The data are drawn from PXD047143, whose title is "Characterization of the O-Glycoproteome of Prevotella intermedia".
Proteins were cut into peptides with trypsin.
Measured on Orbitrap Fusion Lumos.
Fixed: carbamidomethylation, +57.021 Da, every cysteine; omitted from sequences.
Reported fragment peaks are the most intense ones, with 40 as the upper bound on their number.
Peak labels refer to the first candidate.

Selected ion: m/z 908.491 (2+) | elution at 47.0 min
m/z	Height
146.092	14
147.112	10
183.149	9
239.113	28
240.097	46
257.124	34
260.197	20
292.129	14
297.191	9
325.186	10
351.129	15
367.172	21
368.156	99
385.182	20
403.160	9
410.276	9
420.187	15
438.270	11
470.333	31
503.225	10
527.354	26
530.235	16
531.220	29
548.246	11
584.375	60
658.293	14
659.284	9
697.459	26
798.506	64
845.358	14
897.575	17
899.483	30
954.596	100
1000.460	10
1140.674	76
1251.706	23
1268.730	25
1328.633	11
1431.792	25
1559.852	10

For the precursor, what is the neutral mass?
Multiplying (m/z − 1.00728) by 2 gives a neutral mass of 1814.967 Da.

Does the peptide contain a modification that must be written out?
Modifications to report: none.

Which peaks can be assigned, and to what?
y1 147.11
y2 260.20
y4 470.33
y5 527.35
y6 584.38
y7 697.46
y8 798.51
y9 897.58
y10 954.60
y11 1140.67
y12 1268.73
y13 1431.79
y14 1559.85
b2 257.12
b3 385.18
b4 548.25
y12-NH3 1251.71
b2-H2O 239.11
b2-NH3 240.10
b3-H2O 367.17
b3-NH3 368.16
b4-H2O 530.24
b4-NH3 531.22
b5-H2O 658.29
b6-NH3 845.36
b8-H2O 1000.46
b12-H2O 1328.63
precursor-H2O++ 899.48
int. QY 292.13
int. LGGP 325.19
int. QQY 420.19

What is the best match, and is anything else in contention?
QQQYQWGVTLGGPIIK
P(correct): 99%